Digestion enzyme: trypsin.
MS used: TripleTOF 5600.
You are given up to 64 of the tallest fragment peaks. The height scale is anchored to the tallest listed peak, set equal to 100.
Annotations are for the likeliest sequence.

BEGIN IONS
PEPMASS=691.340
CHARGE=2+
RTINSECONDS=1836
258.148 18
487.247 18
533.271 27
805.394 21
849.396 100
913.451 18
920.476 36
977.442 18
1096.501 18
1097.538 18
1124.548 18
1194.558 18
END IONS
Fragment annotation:
mz,ion
849.396,y7
977.442,y9
1124.548,y10
258.148,b3
533.271,b6
1194.558,y11-NH3
Putative peptide: GLSFGAPTEM(+15.99)EVK
How sure: probable, 90%
Not ruled out: none
Calculated monoisotopic mass: 1380.6595 Da
Bond coverage: 3 of 12
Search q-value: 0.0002
Taxon: Escherichia coli
Measured neutral mass: 1380.665 Da